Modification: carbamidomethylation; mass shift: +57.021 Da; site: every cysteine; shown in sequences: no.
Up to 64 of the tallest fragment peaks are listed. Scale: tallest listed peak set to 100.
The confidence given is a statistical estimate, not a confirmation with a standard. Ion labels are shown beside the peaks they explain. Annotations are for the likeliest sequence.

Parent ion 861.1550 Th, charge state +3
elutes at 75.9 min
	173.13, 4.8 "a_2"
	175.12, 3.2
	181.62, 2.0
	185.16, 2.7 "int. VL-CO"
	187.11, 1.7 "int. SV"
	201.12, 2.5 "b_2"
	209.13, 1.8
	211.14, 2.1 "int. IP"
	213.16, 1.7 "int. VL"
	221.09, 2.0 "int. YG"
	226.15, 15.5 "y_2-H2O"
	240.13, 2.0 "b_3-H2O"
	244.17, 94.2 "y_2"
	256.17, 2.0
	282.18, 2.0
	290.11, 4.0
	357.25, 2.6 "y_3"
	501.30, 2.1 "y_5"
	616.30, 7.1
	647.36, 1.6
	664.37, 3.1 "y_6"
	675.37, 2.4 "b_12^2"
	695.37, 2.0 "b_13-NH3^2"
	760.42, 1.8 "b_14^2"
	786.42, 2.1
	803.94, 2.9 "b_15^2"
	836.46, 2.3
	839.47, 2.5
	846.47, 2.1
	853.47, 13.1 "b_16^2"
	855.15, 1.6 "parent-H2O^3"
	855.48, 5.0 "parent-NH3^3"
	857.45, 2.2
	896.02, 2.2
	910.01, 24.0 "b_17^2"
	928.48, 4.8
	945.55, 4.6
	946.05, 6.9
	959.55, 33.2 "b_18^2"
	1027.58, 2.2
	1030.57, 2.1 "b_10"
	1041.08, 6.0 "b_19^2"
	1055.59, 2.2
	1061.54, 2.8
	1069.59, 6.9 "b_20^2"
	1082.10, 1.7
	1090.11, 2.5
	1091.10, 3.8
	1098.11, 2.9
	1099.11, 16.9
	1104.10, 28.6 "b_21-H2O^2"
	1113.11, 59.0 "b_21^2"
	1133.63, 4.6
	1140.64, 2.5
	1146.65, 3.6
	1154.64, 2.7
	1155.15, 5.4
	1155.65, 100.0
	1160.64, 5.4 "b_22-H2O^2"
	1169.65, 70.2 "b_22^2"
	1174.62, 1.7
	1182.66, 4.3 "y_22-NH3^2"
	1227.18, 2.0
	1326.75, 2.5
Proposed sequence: TVGERGFLGLYRGLSVLVYGSIPK - 99%
Molecular formula: C120H193N31O32
Calculated mass: 2580.4428 Da
Intensity explained: 66%
Protein: Citrate transport protein (sea, Q7KSQ0)
Location: 82-105
Protein's organism: Drosophila melanogaster
Observed mass: 2580.443 Da
Order not fixed by the main ion series: T1-V2, G3-L10, Y11-R12, G13-L14, P23-K24

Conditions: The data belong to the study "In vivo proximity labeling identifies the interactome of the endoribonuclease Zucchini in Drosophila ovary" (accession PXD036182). The biological material was derived from Drosophila melanogaster. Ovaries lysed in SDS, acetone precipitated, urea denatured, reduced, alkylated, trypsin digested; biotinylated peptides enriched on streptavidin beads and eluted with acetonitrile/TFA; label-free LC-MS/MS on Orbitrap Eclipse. The protease here was trypsin. MS2 spectra: HCD, acquired on Orbitrap Eclipse.